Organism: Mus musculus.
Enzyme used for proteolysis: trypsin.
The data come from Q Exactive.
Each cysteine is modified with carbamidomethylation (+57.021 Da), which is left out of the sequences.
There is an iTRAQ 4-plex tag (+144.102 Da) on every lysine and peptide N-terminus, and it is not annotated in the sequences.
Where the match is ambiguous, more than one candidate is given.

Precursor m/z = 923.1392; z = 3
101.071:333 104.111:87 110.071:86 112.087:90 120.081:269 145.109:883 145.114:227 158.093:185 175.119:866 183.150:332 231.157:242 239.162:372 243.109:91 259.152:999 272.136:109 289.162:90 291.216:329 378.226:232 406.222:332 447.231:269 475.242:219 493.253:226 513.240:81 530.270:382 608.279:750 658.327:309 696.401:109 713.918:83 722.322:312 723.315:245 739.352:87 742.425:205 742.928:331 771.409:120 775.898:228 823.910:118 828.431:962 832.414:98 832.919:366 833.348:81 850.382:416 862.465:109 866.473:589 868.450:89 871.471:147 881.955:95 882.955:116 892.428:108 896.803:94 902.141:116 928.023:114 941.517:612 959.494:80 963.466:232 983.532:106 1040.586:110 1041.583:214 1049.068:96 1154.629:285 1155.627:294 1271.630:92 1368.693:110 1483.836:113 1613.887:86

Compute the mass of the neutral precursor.
Evaluating 3 × (m/z − 1.00728) gives 2766.396 Da.

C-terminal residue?
It is arginine (R).

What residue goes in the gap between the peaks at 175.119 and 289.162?
The match is asparagine (N): gap 114.043, residue mass 114.043.

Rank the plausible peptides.
NFSDNQLQEGKNVIGLQM(+15.99)GTNR, 0.99

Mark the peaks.
y1 at 175.119 | y2 at 289.162 | y4 at 447.231 | y8 at 892.428 | b1 at 259.152 | b2 at 406.222 | b3 at 493.253 | b4 at 608.279 | b5 at 722.322 | b6 at 850.382 | b7 at 963.466 | b12(2+) at 832.414 | b13(2+) at 881.955 | y1-NH3 at 158.093 | y2-NH3 at 272.136 | y5-CH4SO at 530.270 | y6-CH4SO at 658.327 | y7-CH4SO at 771.409 | y8-CH4SO at 828.431 | y9-CH4SO at 941.517 | y10-CH4SO at 1040.586 | y11-CH4SO at 1154.629 | b3-H2O at 475.242 | b6-NH3 at 833.348 | b12-NH3(2+) at 823.910 | a1 at 231.157 | a2 at 378.226 | immonium Q at 101.071 | immonium R-NH3 at 112.087 | immonium F at 120.081 | intact tag at 145.109 | y11-CH4SO isotope at 1155.627

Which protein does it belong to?
Transgelin-2 (Tagln2, Q9WVA4), residues 161 to 182.